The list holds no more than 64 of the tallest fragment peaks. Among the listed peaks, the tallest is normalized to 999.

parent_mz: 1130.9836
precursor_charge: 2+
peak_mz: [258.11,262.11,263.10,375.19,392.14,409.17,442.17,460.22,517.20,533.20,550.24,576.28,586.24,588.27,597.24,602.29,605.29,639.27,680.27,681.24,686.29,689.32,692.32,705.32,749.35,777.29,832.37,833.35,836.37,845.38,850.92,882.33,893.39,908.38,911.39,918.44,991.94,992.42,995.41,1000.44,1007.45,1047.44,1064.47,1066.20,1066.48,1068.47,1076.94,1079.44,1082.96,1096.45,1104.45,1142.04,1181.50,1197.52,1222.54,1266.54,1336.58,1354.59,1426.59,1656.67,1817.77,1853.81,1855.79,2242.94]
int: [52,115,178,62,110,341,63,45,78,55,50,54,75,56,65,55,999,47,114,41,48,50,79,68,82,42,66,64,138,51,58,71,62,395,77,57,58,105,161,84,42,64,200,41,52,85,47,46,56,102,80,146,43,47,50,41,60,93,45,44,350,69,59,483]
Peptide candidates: {"GEAMQYDLSTTGGNSGSPVFNE": 0.99}
Molecular formula: C94H141N25O38S
Monoisotopic mass: 2259.9590 Da
Share of listed intensity explained: 52%
Bonds covered: 14 of 21
Source protein: Glutamyl endopeptidase (sspA, P0C1U8)
Residues: 223-244
Species: Staphylococcus aureus
Precursor neutral mass: 2259.953 Da
Termini: one end was not made by the enzyme
Residues whose order the peaks leave open: G1-A3, M4-Q5, D7-L8, G13-N14, P18-V19, N21-E22
Annotation: 258.11 b3+; 262.11 y2+; 392.14 y3-NH3+; 409.17 y3+; 517.20 b5+; 588.27 y5-NH3+; 605.29 y5+; 680.27 b6+; 692.32 y6+; 749.35 y7+; 777.29 b7-H2O+; 836.37 y8+; 908.38 b8+; 995.41 b9+; 1007.45 y10+; 1047.44 y11-NH3+; 1064.47 y11+; 1068.47 a10+; 1079.44 b10-NH3+; 1096.45 b10+; 1197.52 b11+; 1266.54 y13+; 1336.58 y14-NH3+; 1656.67 b17+; 1855.79 y18-NH3+

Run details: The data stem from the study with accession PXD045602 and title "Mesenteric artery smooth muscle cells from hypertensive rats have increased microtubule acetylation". This one is from Rattus norvegicus. Recorded for this sample: material: mesenteric artery; extract: anti-acetylated tubulin immunoprecipitation, trypsin and Glu-C digest. Protease: trypsin. MS used: timsTOF Pro. Fragment peaks have been charge-reduced to 1+ wherever their charge could be determined.